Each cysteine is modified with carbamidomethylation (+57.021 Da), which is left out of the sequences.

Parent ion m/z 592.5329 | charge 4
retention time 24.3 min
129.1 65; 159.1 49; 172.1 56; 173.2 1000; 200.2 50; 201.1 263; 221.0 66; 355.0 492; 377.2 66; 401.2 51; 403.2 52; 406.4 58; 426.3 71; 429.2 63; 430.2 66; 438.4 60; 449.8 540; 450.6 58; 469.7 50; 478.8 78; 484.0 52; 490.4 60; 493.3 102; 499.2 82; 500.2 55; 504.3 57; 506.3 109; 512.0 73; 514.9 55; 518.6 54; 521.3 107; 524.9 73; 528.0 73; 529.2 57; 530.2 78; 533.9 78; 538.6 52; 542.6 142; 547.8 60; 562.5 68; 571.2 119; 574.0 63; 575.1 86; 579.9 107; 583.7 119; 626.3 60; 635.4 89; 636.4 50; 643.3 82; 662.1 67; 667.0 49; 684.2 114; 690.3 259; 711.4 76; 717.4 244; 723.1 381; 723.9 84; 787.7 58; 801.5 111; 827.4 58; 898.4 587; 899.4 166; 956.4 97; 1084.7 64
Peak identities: {"377.2": "y3 +MAR", "506.3": "y4 +E", "643.3": "y5 +H", "801.5": "y7 +SA", "401.2": "y7 2+", "898.4": "y8 +P", "690.3": "y19 3+", "723.1": "y20 3+ +V", "201.1": "b2 +SI", "827.4": "b16 2+", "173.2": "a2", "449.8": "b9 2+ or y8 2+", "899.4": "y8 M+1"}
Best candidate: SIVSSRPNGEEQGQPSAHEMAR
Assignment confidence: high
Elemental formula: C95H155N33O36S
Calculated mass: 2366.1033 Da
Explained intensity: 46%
Bond coverage: 8 of 21
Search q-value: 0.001
From protein: TIGR01244 family phosphatase (HKX05_19350, A0A7Y7QZ69)
Location: 31-52
Residues whose order the peaks leave open: S1-I2, S4-Q14, M20-R22

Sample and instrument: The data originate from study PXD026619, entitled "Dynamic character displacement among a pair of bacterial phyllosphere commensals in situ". The study's record names Rhizobium sp. Leaf68 and Sphingomonas sp. Leaf257. Proteins were subjected to digestion with trypsin. Instrument and fragmentation method: Orbitrap Fusion, HCD. Fragment m/z values are accurate only to about 0.5.